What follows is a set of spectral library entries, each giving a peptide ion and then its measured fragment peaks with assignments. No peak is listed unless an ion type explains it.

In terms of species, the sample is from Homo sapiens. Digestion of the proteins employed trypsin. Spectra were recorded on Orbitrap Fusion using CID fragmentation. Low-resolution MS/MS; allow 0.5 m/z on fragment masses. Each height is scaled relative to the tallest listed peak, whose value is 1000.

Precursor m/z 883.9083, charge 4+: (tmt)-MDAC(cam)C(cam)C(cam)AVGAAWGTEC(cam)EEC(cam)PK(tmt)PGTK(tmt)
```text
631.4 341 [y4]
688.3 129 [y8^2+]
713.4 203 [y14^3+]
752.8 107 [y9^2+]
820.8 115 [b13^2+]
849.3 49 [b5-H2O]
897.3 129 [y11^2+]
947.8 321 [y12^2+]
967.1 253 [y13-H2O^2+]
976.4 1000 [y13^2+]
1069.5 648 [y14^2+]
1104.9 198 [y15^2+]
1218.4 38 [y18^2+]
1396.4 111 [b11]
1397.4 111 [b11 isotope]
1582.7 44 [b12]
1583.7 44 [b12 isotope]
```
Probability: 0.99

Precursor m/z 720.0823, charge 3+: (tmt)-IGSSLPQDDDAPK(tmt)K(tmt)
```text
451.5 1000 [y4^2+]
509.1 269 [y5^2+]
566.7 243 [y6^2+]
574.3 54 [b4]
830.5 51 [y3]
831.5 24 [y3 isotope]
892.0 46 [b13^2+]
901.3 95 [y4]
1027.2 74 [b8]
1028.2 52 [b8 isotope]
1142.2 75 [b9]
1143.3 48 [b9 isotope]
1257.3 179 [b10]
1258.3 137 [b10 isotope]
```
Probability: 0.99

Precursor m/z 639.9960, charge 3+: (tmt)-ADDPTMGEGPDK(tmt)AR
```text
302.4 75 [y3^2+]
416.3 69 [b2]
436.9 184 [y6^2+]
459.3 20 [b7^2+]
530.1 32 [y8^2+]
531.3 369 [b3]
532.3 58 [b3 isotope]
595.5 44 [y9^2+]
603.4 44 [y3]
604.3 20 [y3 isotope]
685.5 72 [y11-H2O^2+]
694.5 1000 [y11^2+]
729.3 21 [b5]
872.6 115 [y6 or b13^2+]
```
Probability: 0.99

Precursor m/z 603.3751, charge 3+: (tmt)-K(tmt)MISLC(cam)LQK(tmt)
```text
294.4 182 [b1^2+]
360.1 573 [b2^2+]
376.3 684 [y1]
377.3 142 [y1 isotope]
416.6 825 [b3^2+]
446.0 216 [y5^2+]
451.0 126 [b4-H2O^2+]
460.0 1000 [b4^2+]
487.3 239 [y2-NH3]
504.3 807 [y2]
505.4 312 [y2 isotope]
507.5 141 [b5-H2O^2+]
516.6 811 [b5^2+]
587.4 188 [b1]
617.4 532 [y3]
618.4 189 [y3 isotope]
653.2 789 [b7^2+]
717.4 731 [b8^2+]
777.3 487 [y4]
778.4 270 [y4 isotope]
831.4 83 [b3]
```
Probability: 0.99